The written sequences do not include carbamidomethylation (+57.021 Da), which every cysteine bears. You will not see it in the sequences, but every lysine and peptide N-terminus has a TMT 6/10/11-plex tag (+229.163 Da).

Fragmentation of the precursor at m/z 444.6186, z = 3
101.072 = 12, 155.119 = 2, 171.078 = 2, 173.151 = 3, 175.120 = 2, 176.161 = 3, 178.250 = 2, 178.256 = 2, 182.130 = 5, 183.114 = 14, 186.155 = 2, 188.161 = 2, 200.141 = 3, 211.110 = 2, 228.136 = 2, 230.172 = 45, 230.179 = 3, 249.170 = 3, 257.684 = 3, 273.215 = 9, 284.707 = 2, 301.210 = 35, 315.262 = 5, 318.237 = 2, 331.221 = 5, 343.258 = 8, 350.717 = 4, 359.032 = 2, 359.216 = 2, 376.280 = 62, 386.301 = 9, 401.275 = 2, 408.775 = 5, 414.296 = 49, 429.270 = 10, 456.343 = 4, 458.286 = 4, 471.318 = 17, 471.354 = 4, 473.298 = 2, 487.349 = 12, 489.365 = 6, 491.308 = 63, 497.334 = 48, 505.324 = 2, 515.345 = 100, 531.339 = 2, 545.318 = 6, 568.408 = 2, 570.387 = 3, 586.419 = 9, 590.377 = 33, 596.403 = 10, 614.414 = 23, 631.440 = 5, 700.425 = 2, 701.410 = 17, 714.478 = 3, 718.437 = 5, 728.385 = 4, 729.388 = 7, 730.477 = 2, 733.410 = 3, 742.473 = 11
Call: ALTVQVDK
How sure: 0.99
Modified residues: only the fixed ones; Chemical formula: C54[13C]8H108N12[15N]2O17; Intensity explained: 78%; Cleavages seen: 7 of 7; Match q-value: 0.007; Taxon: Desulfitobacterium hafniense; Observed mass: 1330.834 Da; Residues whose order the peaks leave open: none
Annotated peaks:
101.072 = 12 "imm Q", 155.119 = 2 "?", 171.078 = 2 "?", 173.151 = 3 "?", 175.120 = 2 "?", 176.161 = 3 "?", 178.250 = 2 "?", 178.256 = 2 "?", 182.130 = 5 "?", 183.114 = 14 "?", 186.155 = 2 "?", 188.161 = 2 "?", 200.141 = 3 "internal-VQ-CO", 211.110 = 2 "?", 228.136 = 2 "internal-VQ", 230.172 = 45 "intact tag", 230.179 = 3 "?", 249.170 = 3 "?", 257.684 = 3 "?", 273.215 = 9 "a1", 284.707 = 2 "?", 301.210 = 35 "b1", 315.262 = 5 "?", 318.237 = 2 "?", 331.221 = 5 "?", 343.258 = 8 "?", 350.717 = 4 "y4-H2O++", 359.032 = 2 "?", 359.216 = 2 "?", 376.280 = 62 "y1", 386.301 = 9 "a2", 401.275 = 2 "?", 408.775 = 5 "?", 414.296 = 49 "b2", 429.270 = 10 "?", 456.343 = 4 "?", 458.286 = 4 "?", 471.318 = 17 "?", 471.354 = 4 "?", 473.298 = 2 "y2-H2O", 487.349 = 12 "a3", 489.365 = 6 "?", 491.308 = 63 "y2", 497.334 = 48 "b3-H2O", 505.324 = 2 "?", 515.345 = 100 "b3", 531.339 = 2 "?", 545.318 = 6 "?", 568.408 = 2 "?", 570.387 = 3 "?", 586.419 = 9 "a4", 590.377 = 33 "y3", 596.403 = 10 "b4-H2O", 614.414 = 23 "b4", 631.440 = 5 "?", 700.425 = 2 "y4-H2O", 701.410 = 17 "y4-NH3", 714.478 = 3 "a5", 718.437 = 5 "y4", 728.385 = 4 "?", 729.388 = 7 "?", 730.477 = 2 "?", 733.410 = 3 "?", 742.473 = 11 "b5"

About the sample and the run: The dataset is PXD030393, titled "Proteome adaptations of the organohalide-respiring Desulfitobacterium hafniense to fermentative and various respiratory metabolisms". The origin of the sample is Desulfitobacterium hafniense DCB-2. Sample conditions: strain: DCB-2; material: cells; extract: OFF-Gel peptide fraction; fraction: 07. Digestion was done with trypsin. Mass spectrometer: Orbitrap Fusion Lumos. Fragmentation method: HCD.